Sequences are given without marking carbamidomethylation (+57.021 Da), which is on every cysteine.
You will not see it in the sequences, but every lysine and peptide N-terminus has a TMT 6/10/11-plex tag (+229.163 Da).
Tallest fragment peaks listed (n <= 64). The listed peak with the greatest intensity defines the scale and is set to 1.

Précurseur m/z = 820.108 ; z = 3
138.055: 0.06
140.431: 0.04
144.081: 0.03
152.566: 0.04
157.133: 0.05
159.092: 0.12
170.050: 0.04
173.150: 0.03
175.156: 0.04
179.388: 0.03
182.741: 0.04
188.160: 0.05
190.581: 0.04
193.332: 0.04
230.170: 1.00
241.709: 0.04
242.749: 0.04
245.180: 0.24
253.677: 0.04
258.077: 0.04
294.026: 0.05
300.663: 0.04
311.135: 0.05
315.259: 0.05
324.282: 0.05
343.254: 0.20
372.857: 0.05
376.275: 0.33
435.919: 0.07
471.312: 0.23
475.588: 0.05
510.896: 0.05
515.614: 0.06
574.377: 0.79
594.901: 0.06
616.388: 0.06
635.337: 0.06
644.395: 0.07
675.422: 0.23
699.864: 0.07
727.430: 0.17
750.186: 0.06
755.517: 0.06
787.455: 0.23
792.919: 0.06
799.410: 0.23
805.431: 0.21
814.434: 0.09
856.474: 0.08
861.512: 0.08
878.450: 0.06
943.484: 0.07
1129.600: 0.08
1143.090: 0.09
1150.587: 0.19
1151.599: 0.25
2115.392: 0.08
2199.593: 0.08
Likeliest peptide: LQQQEQREEAQWTPTK - 0.99
Molecular formula: C101[13C]8H174N28[15N]2O34
Calculated monoisotopic mass: 2457.3018 Da
Cleavages seen: 10 of 15
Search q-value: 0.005
Protein match: Centrosomal protein of 170 kDa (CEP170, Q5SW79)
Observed mass: 2457.302 Da
Matched peaks:
| m/z | ion |
|---|---|
| 230.170 | intact tag |
| 574.377 | y3 |
| 376.275 | y1 |
| 799.410 | b11^2 |
| 675.422 | y4 |
| 471.312 | b2 |
| 343.254 | b1 |
| 727.430 | b4 |
| 159.092 | immonium W |
| 814.434 | parent-NH3^3 |
| 856.474 | b5 |
| 861.512 | y5 |
| 699.864 | b9^2 |
| 792.919 | y11-H2O^2 |
| 635.337 | b8^2 |
| 315.259 | a1 |

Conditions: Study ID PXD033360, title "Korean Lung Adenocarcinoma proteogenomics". Sample origin: Homo sapiens. Proteolytic enzyme: trypsin. Fragmentation: HCD; instrument: Q Exactive.